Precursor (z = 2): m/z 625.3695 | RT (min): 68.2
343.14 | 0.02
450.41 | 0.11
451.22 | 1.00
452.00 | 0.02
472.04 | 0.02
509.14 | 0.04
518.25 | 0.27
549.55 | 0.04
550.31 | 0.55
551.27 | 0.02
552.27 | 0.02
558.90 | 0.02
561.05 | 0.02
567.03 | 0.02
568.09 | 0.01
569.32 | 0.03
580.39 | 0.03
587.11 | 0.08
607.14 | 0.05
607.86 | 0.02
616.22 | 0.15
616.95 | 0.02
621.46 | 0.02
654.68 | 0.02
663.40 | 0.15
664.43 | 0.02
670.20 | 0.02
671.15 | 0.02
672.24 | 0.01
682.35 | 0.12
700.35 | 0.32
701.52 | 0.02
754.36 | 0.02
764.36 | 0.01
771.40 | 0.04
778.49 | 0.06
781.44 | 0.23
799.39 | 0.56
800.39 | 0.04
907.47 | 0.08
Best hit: TLQEDLVK[+304.2071] [firm]
Modifications: a TMTpro tag on K8 | Theoretical neutral mass: 1248.7250 Da | Share of listed intensity explained: 87% | Bond coverage: 6 of 7 | Taxon: Mus musculus | Order not shown by the fragments: T1-L2
Marked peaks:
451.22: y1
550.31: y2
663.40: y3
778.49: y4
907.47: y5
518.25: y6 2+
472.04: b4
587.11: b5
700.35: b6
799.39: b7
569.32: b5-H2O
682.35: b6-H2O
781.44: b7-H2O
771.40: a7
616.22: p-H2O 2+
551.27: y2 iso1
664.43: y3 iso1
701.52: b6 iso1
800.39: b7 iso1

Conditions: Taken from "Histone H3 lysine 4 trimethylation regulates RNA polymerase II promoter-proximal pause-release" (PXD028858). Sample: Mus musculus. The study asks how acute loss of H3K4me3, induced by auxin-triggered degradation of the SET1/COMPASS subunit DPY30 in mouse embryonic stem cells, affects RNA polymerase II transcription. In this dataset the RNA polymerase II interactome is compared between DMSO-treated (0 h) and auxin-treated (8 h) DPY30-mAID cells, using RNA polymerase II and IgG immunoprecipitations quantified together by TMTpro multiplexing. Recorded for this sample: strain: E14 embryonic stem cells, DPY30-mAID; material: cells; extract: immunoprecipitate; mixed conditions: vehicle (DMSO) 0 h and auxin 8 h; anti-RNA polymerase II and IgG control pull-downs. enzyme=trypsin. Precursors were fragmented using CID; instrument: Orbitrap Fusion Lumos. Fragment m/z values are accurate only to about 0.5.